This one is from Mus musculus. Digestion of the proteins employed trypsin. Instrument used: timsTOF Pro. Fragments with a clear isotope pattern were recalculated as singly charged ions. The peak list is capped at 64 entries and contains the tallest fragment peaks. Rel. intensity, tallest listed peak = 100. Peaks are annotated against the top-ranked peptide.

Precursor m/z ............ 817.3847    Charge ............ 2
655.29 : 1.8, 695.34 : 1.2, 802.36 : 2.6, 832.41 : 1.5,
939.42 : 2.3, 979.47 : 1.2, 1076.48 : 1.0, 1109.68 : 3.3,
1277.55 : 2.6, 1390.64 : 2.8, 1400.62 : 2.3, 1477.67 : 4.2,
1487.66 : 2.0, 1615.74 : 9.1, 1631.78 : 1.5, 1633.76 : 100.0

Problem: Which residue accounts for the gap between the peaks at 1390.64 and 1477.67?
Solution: Here the gap is 87.03, a match for serine (S) with its residue mass of 87.03.

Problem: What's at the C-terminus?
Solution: K, lysine.

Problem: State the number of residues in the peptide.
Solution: It has 14 residues.

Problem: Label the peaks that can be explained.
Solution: 655.29 -> y5, 695.34 -> b7, 802.36 -> y6, 832.41 -> b8, 939.42 -> y7, 979.47 -> b9, 1076.48 -> y8, 1277.55 -> y10, 1390.64 -> y11, 1400.62 -> b12, 1477.67 -> y12, 1487.66 -> b13, 1633.76 -> prec

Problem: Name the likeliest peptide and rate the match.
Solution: GVSLSNHHFYEESK
ID confidence: 99%

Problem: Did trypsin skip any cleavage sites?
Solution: Count: 0.

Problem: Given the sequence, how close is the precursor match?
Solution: The calculated value is m/z 817.3839, and the resulting error is +1.0 ppm.

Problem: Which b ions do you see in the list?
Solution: b7, b8, b9, b12 and b13.

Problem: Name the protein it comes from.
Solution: Glucosidase 2 subunit beta (Prkcsh, O08795), residues 22 to 35.